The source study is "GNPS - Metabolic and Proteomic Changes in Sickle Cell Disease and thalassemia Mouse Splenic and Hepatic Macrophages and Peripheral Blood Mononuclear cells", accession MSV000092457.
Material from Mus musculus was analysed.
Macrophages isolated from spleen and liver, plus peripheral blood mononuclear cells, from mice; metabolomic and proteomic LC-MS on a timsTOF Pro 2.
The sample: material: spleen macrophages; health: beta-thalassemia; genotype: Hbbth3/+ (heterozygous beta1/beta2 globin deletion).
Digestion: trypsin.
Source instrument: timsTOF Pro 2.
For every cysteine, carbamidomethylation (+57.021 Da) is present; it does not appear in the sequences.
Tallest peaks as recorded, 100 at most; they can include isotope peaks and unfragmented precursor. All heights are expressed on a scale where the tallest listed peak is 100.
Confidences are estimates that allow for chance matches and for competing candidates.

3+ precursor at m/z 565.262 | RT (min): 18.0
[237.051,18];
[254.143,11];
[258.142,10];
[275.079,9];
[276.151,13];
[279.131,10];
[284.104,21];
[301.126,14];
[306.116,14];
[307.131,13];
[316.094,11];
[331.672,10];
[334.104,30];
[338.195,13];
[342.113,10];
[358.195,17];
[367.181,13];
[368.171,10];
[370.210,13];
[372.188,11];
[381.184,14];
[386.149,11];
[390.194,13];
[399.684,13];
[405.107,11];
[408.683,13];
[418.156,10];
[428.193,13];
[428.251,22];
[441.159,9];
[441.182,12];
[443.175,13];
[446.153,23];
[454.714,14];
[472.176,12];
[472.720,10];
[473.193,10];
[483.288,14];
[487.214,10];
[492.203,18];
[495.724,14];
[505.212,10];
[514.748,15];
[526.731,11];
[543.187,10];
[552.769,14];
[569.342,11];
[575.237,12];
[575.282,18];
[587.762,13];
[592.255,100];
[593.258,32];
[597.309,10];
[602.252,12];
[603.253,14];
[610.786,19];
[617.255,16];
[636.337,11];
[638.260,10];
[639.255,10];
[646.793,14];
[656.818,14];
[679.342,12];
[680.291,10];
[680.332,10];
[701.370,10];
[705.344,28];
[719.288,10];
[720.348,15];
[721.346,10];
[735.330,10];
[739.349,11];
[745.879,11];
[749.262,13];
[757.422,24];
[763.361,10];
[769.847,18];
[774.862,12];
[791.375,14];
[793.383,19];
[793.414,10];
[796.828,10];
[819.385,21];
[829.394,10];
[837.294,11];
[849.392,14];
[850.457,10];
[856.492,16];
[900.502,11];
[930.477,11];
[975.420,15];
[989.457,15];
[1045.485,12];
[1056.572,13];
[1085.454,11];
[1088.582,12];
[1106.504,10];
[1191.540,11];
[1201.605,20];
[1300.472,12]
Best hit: KLGEM[Oxidation]WNNLSDNEK
ID confidence: confident, 99%
Matched intensity: 27%
Source protein: High mobility group protein B3 (Hmgb3, O54879)
Location: 126-139
Matched peaks: 592.255: y5+, 593.258: y5+ 13C, 334.104: int GEM[Oxidation], 705.344: y6+, 446.153: int SDNE, 428.251: b4+, 819.385: y7+, 575.282: b5+, 989.457: b8+, 381.184: b6++, 390.194: y3+, 276.151: y2+, 575.237: y5-NH3+, 372.188: y3-H2O+, 316.094: int GEM[Oxidation]-H2O, 487.214: y4-H2O+, 258.142: y2-H2O+